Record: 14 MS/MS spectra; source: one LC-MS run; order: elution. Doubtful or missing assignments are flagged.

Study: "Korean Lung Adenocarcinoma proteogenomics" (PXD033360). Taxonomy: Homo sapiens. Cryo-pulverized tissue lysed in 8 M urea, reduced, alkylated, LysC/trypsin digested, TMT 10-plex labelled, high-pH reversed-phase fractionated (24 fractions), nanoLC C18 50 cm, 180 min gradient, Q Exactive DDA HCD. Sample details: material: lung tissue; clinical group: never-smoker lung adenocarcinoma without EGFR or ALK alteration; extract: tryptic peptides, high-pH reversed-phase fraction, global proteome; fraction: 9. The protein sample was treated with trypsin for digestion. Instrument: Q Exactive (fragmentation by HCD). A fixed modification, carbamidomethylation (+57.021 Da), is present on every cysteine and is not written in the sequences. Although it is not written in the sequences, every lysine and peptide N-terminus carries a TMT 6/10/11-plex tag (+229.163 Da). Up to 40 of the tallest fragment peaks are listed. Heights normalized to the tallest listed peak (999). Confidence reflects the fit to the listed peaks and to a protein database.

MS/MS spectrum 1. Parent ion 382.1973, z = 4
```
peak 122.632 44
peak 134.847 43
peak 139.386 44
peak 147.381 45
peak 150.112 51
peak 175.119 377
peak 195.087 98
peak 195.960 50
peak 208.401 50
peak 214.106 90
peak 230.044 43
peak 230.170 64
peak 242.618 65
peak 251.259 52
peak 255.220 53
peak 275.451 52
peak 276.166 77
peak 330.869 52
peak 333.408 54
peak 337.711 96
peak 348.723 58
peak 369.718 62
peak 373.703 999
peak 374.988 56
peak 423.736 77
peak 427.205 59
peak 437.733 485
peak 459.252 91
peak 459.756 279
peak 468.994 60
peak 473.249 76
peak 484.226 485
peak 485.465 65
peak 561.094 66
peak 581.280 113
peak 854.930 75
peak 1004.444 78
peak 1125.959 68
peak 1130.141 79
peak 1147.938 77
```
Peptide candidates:
1) STRGDQAPGHDR (confidence 95%)
Organism: Homo sapiens; Order not shown by the fragments: S1-D5, H10-D11
Assignments: {"175.119": "y1", "195.087": "int. GH", "214.106": "y3(2+)", "230.170": "tag ion", "242.618": "y4(2+)", "373.703": "b5(2+)", "427.205": "y3", "437.733": "b6(2+)", "473.249": "b7(2+)", "484.226": "y4", "581.280": "y5"}

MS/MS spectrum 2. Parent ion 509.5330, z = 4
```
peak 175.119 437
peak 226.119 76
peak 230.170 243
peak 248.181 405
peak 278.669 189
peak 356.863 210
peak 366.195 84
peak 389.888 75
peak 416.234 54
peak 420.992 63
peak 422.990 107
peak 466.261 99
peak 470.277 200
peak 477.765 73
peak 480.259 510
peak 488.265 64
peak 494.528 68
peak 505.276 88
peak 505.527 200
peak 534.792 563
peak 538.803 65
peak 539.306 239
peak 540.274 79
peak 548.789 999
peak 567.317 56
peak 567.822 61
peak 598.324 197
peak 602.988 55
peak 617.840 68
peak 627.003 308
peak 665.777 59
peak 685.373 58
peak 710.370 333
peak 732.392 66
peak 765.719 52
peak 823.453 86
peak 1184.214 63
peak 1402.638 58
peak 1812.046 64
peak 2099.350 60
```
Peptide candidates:
1) ADRTQTGHVLGNPQRR (confidence 99%)
Organism: Homo sapiens; Order not shown by the fragments: A1-D2, T4-Q5, L10-N12, P13-R15
Assignments: {"175.119": "y1", "226.119": "int. PQ", "230.170": "tag ion", "278.669": "y4(2+)", "366.195": "b8(3+)", "416.234": "b2", "470.277": "y8(2+)", "480.259": "b7(2+)", "505.276": "precursor-17(4+)", "505.527": "precursor-17(4+) iso1", "538.803": "y9(2+)", "539.306": "y4-17", "540.274": "b8-17(2+)", "548.789": "b8(2+)", "567.317": "y10(2+)", "567.822": "y10(2+) iso1", "598.324": "b9(2+)", "617.840": "y11(2+)", "710.370": "y6-17", "732.392": "y13(2+)", "823.453": "y7-17"}

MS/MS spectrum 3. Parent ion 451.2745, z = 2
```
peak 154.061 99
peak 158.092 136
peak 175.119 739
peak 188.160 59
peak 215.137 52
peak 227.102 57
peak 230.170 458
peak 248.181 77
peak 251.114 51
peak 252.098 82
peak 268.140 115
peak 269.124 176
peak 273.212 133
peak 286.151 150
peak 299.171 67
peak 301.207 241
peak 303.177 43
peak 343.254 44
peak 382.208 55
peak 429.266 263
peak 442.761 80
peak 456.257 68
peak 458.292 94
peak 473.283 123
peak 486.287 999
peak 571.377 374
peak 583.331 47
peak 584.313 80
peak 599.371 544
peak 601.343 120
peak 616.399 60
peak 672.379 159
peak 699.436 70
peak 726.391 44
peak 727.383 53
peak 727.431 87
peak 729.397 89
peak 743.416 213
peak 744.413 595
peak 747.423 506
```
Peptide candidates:
1) AGAGLQR (confidence 25%)
2) GAAGLQR (confidence 10%)
Assignments for the leading candidate: {"158.092": "y1-17", "175.119": "y1", "230.170": "tag ion", "273.212": "a1", "286.151": "y2-17", "299.171": "int. GLQ", "301.207": "b1", "303.177": "y2", "429.266": "b3", "442.761": "precursor-17(2+)", "456.257": "y4-17", "458.292": "a4", "473.283": "y4", "486.287": "b4", "571.377": "a5", "584.313": "y6-17", "599.371": "b5", "601.343": "y6", "699.436": "a6", "727.431": "b6"}

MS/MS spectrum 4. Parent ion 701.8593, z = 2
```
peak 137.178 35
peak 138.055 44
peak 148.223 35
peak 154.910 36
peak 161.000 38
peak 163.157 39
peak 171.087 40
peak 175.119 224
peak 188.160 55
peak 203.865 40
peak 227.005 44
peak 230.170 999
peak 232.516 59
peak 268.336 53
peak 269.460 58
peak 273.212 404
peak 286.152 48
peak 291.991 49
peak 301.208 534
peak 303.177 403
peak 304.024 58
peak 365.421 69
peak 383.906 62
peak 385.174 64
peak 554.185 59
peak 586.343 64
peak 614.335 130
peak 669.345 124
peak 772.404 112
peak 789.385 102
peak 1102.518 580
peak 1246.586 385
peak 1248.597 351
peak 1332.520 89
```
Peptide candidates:
1) APSEASAQEQR (confidence 80%)
Assignments: {"175.119": "y1", "230.170": "tag ion", "273.212": "a1", "286.152": "y2-17", "301.208": "b1", "303.177": "y2", "385.174": "int. PSEA", "586.343": "a4", "614.335": "b4", "772.404": "b6", "789.385": "y7", "1102.518": "y10"}

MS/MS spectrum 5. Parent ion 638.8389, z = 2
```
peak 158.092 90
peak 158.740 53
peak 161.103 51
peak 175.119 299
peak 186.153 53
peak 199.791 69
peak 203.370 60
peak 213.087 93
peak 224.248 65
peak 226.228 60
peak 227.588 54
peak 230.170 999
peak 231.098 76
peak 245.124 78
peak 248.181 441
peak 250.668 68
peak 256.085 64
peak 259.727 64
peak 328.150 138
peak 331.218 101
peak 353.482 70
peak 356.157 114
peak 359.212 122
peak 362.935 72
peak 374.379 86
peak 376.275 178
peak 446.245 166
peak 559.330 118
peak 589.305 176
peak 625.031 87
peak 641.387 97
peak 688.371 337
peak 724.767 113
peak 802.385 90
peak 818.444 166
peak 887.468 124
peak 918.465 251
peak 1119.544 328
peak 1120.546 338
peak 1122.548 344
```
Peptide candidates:
1) ESLEQAQSR (confidence 85%)
Organism: Homo sapiens; Order not shown by the fragments: Q5-A6, Q7-S8
Assignments: {"158.092": "y1-17", "175.119": "y1", "230.170": "tag ion", "245.124": "y2-17", "331.218": "a1", "359.212": "b1", "446.245": "b2", "559.330": "b3", "589.305": "y5", "688.371": "b4", "887.468": "b6", "918.465": "y8"}

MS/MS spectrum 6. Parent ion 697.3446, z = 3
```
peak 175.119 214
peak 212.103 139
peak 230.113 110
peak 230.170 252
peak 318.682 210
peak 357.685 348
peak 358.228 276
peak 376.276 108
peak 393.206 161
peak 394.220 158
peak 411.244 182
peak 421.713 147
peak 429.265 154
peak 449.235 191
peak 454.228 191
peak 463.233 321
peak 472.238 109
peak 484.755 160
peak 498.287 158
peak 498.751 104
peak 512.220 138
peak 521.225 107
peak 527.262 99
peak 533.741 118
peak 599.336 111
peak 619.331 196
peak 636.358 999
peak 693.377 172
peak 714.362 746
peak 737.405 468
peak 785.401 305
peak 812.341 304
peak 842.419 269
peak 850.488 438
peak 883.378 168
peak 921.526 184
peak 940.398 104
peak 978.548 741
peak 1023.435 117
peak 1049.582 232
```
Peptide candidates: no peptide assigned

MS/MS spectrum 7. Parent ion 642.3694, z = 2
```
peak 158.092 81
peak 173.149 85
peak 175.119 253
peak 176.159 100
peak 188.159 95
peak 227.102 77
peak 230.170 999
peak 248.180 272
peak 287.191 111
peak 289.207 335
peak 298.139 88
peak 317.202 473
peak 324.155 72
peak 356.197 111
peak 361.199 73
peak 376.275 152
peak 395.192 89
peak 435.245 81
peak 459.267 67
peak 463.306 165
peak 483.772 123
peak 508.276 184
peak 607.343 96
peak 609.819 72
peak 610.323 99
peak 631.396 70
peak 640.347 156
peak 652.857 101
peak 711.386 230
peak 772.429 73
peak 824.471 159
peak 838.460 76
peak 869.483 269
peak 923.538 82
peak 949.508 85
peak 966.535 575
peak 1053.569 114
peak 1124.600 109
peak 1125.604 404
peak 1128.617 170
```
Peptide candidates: not identified

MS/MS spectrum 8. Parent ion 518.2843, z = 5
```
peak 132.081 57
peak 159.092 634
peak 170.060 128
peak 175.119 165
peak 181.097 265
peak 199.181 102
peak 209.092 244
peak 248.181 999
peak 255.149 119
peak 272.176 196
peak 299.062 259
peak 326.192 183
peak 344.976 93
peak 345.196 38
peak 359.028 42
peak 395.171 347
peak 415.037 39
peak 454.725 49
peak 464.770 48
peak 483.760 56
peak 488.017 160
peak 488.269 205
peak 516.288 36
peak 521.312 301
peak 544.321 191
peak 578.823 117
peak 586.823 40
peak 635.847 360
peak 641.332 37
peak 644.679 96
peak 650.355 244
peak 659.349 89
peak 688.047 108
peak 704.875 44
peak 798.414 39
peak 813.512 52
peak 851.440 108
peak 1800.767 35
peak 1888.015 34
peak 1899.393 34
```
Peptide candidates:
1) EPWLLPSQHNDIIRDALGQR (confidence 90%)
Organism: Homo sapiens; Order not shown by the fragments: E1-H9, I13-R14, A16-Q19
Assignments: {"159.092": "imm(W)", "175.119": "y1", "464.770": "y8(2+)", "521.312": "y9(2+)", "544.321": "y5", "578.823": "y10(2+)", "635.847": "y11(2+)", "641.332": "y6-18", "650.355": "b9-18(2+)", "659.349": "y6", "851.440": "y15-18(2+)"}

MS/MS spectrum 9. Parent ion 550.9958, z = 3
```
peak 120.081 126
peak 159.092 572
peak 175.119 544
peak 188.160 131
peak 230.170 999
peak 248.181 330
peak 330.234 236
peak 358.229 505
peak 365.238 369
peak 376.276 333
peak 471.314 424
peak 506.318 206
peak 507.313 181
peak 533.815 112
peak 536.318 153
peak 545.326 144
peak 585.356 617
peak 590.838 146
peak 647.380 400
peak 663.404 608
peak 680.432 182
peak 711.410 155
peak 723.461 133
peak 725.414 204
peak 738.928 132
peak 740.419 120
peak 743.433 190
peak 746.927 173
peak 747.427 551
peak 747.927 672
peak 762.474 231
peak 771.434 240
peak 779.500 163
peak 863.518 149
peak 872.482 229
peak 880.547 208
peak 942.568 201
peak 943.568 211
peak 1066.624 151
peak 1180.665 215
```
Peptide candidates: unidentified

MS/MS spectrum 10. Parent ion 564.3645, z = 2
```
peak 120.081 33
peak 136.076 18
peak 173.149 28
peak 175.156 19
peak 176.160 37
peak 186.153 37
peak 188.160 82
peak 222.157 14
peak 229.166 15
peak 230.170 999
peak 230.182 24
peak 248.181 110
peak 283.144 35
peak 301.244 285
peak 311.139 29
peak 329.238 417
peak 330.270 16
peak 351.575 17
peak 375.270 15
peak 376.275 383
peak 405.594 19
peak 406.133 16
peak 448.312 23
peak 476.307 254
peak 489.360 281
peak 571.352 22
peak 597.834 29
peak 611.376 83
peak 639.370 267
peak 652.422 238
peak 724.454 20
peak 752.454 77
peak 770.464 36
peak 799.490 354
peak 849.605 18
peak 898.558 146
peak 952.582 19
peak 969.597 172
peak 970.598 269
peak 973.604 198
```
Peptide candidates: no confident match

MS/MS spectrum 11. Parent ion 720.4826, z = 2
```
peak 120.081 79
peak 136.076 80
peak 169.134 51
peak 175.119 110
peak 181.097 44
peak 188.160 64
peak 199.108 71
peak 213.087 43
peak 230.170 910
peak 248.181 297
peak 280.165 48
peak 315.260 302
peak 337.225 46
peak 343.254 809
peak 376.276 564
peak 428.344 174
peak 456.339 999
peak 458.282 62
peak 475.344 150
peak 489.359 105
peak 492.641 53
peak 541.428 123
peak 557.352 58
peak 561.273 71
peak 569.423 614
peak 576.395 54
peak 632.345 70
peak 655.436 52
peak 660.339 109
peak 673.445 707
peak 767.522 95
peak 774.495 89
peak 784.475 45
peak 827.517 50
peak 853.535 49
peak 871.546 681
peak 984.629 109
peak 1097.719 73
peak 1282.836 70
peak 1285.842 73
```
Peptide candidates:
1) LLLPTPTVK (confidence 99%)
Organism: Homo sapiens; Order not shown by the fragments: none
Assignments: {"181.097": "int. PT-18", "199.108": "int. PT", "230.170": "tag ion", "315.260": "a1", "337.225": "y4(2+)", "343.254": "b1", "376.276": "y1", "428.344": "a2", "456.339": "b2", "475.344": "y2", "541.428": "a3", "569.423": "b3", "576.395": "y3", "655.436": "y4-18", "673.445": "y4", "767.522": "b5", "774.495": "y5", "853.535": "y6-18", "871.546": "y6", "984.629": "y7", "1097.719": "y8"}

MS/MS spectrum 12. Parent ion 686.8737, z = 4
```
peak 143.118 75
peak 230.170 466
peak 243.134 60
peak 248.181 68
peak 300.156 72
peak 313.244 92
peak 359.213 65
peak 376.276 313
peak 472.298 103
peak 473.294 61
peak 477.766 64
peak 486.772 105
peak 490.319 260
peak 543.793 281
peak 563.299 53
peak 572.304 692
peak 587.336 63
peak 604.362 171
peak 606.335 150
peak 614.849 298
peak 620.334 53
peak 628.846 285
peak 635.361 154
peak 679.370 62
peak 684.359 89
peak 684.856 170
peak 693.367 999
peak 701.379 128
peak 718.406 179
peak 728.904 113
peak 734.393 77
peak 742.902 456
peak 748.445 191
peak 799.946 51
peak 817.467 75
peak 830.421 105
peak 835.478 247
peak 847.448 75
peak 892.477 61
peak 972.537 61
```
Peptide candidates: not identified
Some peaks fit a peptide that may have been co-isolated: ELYLSHNGIEVIEGLENNNK (4+), giving y1 376.276, b2 472.298, y2 490.319, y3 604.362, b3 635.361, y4 718.406, b4 748.445, b5 835.478, y5 847.448, b6 972.537

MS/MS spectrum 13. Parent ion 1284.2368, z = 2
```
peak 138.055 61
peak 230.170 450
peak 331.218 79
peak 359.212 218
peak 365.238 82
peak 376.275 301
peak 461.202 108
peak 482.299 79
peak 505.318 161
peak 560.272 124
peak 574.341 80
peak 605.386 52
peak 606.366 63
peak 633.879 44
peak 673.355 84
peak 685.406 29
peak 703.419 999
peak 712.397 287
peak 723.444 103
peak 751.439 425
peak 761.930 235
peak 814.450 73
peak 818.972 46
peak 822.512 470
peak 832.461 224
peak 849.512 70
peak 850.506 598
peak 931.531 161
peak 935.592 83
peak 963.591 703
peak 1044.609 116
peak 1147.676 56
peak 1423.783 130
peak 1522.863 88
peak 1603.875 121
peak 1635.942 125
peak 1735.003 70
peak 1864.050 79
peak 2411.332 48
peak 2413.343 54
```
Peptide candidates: unassigned

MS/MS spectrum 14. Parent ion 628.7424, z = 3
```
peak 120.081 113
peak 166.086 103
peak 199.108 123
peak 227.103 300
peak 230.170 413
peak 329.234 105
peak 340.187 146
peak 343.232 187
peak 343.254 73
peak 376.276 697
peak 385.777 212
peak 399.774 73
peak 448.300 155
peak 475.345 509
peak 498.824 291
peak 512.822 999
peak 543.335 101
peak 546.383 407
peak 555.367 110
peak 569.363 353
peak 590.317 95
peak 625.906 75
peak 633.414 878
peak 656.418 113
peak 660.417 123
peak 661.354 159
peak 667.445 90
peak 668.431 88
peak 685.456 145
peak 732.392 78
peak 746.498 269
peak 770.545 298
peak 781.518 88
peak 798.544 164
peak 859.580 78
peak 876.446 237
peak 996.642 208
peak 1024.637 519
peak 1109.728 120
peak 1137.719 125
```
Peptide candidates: no peptide assigned